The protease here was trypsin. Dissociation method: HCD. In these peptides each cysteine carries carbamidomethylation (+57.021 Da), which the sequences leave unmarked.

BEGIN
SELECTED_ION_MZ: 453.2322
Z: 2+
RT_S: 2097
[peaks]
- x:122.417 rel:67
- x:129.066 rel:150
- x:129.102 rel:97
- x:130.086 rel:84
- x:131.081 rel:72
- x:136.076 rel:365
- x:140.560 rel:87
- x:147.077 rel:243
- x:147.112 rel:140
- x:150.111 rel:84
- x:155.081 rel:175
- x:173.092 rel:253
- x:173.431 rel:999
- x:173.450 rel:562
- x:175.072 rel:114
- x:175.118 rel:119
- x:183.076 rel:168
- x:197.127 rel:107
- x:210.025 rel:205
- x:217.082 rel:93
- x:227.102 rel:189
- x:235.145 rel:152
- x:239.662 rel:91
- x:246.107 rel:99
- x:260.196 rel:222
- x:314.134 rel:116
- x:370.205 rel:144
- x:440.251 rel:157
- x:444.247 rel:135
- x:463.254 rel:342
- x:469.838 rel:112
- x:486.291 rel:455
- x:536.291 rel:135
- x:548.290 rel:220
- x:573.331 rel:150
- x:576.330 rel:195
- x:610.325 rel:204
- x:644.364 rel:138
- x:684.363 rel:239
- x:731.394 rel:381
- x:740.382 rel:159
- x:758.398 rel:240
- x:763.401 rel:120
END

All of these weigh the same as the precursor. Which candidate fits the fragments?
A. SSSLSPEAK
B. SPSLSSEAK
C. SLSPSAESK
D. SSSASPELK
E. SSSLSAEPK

D, peptide SSSASPELK. The b and y ion matches total 5 for A, 1 for B, 1 for C, 7 for D and 5 for E.

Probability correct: 99%
Peak annotations:
y4 486.291
y7 731.394
a2 147.077
y2 260.196
y5 573.331
y1 147.112
y6 644.364
internal SPE 314.134
b2 175.072
internal SSA 246.107
y1-H2O 129.102
y1-NH3 130.086